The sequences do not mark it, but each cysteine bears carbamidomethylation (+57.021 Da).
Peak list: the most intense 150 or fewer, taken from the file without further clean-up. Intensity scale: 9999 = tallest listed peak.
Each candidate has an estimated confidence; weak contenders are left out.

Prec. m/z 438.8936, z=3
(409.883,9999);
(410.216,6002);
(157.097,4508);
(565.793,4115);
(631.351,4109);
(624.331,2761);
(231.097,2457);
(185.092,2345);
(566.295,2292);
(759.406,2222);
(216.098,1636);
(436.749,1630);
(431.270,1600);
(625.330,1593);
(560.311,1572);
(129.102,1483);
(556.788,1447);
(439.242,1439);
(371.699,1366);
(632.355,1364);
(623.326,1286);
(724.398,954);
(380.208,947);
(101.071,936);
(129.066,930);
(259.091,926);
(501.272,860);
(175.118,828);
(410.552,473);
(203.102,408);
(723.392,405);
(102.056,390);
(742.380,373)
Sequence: SPEEIQAEQKR
Chance of being right: 99%
PTMs: none
Molecular formula: C54H91N17O21
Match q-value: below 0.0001
Protein match: Translation initiation factor IF-2 (infB, Q88DV7)
Position in protein: 96-106
Species: Pseudomonas putida
Order taken from the database: Q9-K10
What each peak is:
- 101.07: Q immonium
- 102.06: E immonium
- 157.10: a2
- 175.12: y1
- 185.09: b2
- 231.10: internal EE-CO
- 259.09: internal EE
- 371.70: y6-NH3++
- 380.21: y6++
- 409.88: y10+++
- 410.22: y10+++ iso1
- 410.55: y10+++ iso2
- 431.27: y3
- 436.75: y7++
- 501.27: y8++
- 556.79: y9-H2O++
- 560.31: y4
- 565.79: y9++
- 566.30: y9++ iso1
- 631.35: y5
- 632.36: y5 iso1
- 742.38: y6-NH3
- 759.41: y6

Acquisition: The analysed material came from Pseudomonas putida KT2440. Sample conditions: strain: PaW85 (KT2440 isogenic); material: whole cells; genotype: wild type; medium: M9 glucose + casamino acids; time: mid-log phase. The proteins were cleaved with trypsin. Run on LTQ Orbitrap XL.